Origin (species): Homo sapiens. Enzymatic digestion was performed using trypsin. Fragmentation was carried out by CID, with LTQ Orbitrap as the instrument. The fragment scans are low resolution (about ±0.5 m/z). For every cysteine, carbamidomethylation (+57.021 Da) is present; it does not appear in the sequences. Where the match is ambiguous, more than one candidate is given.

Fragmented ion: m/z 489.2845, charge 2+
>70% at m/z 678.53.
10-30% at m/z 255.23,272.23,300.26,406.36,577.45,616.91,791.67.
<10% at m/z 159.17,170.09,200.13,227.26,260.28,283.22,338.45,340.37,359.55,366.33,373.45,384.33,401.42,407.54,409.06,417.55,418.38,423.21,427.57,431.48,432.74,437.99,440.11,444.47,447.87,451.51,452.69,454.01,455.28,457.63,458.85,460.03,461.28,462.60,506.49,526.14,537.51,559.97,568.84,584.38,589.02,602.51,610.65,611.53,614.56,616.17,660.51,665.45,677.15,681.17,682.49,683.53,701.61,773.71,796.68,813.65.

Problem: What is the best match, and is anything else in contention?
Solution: WLTAFVLK
Estimated confidence: near certain, 99%
Competing matches: none close

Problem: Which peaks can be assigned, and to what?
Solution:
  260.28 y2
  506.49 y4
  577.45 y5
  678.53 y6
  791.67 y7
  300.26 b2
  401.42 b3
  660.51 y6-18
  813.65 b7-18
  272.23 a2

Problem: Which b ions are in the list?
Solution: b2 and b3.